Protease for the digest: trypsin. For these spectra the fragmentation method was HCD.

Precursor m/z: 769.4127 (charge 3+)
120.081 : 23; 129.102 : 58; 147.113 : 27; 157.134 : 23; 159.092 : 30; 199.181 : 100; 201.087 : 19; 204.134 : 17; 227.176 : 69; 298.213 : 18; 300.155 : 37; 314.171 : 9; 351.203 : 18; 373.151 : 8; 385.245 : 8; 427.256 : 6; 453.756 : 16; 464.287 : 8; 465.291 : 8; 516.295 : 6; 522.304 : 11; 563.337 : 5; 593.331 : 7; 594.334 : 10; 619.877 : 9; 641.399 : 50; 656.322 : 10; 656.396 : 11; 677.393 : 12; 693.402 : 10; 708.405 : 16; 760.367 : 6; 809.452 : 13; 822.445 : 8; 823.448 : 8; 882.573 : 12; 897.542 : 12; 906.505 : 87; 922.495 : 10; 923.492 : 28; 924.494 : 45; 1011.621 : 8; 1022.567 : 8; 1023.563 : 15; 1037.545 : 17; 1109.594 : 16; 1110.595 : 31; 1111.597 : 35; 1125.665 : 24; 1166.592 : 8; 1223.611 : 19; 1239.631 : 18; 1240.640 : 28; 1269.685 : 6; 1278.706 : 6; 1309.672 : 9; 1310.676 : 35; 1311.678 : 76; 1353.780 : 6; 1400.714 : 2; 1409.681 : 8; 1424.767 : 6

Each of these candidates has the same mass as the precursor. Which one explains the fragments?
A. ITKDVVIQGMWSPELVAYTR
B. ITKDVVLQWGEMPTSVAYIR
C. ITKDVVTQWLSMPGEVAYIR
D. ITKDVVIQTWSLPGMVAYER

B - ITKDVVLQWGEMPTSVAYIR.

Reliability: secure, 99%
Assigned peaks: 159.092 immonium W; 314.171 int. DVV; 373.151 int. WGE; 385.245 b7++; 427.256 int. DVVL; 453.756 y8++; 522.304 y4; 656.396 b6; 708.405 y6; 760.367 y13-H2O++; 809.452 y7; 897.542 b8; 906.505 y8; 1037.545 y9; 1166.592 y10; 1223.611 y11; 1269.685 b11; 1400.714 b12; 1409.681 y12